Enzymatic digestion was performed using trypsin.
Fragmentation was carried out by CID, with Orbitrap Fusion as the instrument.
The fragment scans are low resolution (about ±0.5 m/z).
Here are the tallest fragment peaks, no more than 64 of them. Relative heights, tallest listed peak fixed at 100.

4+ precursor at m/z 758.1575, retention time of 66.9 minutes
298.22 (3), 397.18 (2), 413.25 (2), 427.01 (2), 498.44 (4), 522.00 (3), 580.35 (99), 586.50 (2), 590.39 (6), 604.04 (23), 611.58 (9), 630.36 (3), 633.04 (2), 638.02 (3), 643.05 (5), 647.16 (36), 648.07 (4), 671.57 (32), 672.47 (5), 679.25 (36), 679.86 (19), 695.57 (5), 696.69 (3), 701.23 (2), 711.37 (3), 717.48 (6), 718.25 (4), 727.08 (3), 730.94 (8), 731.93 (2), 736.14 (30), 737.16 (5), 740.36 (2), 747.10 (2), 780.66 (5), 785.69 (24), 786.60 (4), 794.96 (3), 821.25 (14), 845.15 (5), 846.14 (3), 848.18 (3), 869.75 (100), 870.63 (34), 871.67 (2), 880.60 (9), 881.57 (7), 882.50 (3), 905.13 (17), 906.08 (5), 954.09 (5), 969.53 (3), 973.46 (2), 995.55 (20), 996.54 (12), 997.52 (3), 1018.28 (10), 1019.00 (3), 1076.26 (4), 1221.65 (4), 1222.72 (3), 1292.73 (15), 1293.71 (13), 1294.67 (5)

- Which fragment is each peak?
  580.35 [y16^3], 604.04 [y17^3], 611.58 [b12^2], 647.16 [b13^2 or y18^3], 671.57 [y12^2], 679.25 [y19^3], 695.57 [b14^2], 730.94 [b15^2], 736.14 [y13^2], 780.66 [b16^2], 785.69 [y14^2], 821.25 [y15^2], 845.15 [b17^2], 869.75 [y16^2], 880.60 [b9], 905.13 [y17^2 or y26^3], 969.53 [y18^2], 995.55 [b10], 996.54 [b10 M+1], 1018.28 [y19^2], 1221.65 [b12], 1222.72 [b12 M+1], 1292.73 [b13], 1293.71 [b13 M+1]

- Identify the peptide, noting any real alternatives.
  LGFAVAHAIDPEAPAVEGLEPEATELARR
Est. probability: 99%
Other candidates: nothing close

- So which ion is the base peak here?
  The peak at m/z 869.75 is the ion y16^2, which here means the last 16 residues (PAVEGLEPEATELARR), charge 2+.

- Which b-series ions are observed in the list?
  b9, b10, b12, b13, b14, b15, b16 and b17.